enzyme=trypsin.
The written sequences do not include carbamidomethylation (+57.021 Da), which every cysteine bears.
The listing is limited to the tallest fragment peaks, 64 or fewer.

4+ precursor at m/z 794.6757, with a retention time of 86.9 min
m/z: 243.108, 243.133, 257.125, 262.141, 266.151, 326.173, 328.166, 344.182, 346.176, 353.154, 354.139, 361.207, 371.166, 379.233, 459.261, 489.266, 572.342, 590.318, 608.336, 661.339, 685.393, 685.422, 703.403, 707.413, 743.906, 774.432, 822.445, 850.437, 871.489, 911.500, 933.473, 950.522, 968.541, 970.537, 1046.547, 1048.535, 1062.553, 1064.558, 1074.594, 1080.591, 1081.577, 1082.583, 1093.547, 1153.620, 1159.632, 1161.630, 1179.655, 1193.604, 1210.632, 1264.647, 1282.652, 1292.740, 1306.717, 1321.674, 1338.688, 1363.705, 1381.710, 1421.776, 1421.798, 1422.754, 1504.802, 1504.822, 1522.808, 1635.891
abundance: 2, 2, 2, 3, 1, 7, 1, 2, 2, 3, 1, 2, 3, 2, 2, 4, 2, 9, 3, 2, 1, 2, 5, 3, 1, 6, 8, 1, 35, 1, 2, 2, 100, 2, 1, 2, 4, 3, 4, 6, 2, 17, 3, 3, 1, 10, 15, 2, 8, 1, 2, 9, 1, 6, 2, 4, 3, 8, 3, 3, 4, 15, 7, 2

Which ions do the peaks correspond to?
int GAN (243.108), int IE (243.133), int QGA (257.125), y2 (262.141), int PPA (266.151), int PTF-H2O (328.166), y3-NH3 (344.182), int PTF (346.176), y3 (361.207), int QGAN (371.166), int PPAL (379.233), int PTFL (459.261), y5 (489.266), int PTFLI (572.342), y6 (590.318), b6 (661.339), y7-H2O (685.393), y7 (703.403), b7 (774.432), y9 (871.489), y10-H2O (950.522), y10 (968.541), y11-H2O (1064.558), y11 (1082.583), y12 (1153.620), y13-NH3 (1193.604), y13 (1210.632), b12-H2O (1264.647), b12 (1282.652), y14-NH3 (1321.674), y14 (1338.688), b13-H2O (1363.705), b13 (1381.710)

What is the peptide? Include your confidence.
AMPTFLILHNGSVIETIQGANPPALTGAVDK
Confidence: very high

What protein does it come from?
Thioredoxin domain-containing protein (SMACR_01288, A0A8S9A085), residues 40 to 70.

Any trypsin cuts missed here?
Zero.

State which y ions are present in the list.
y2, y3, y5, y6, y7, y9, y10, y11, y12, y13 and y14.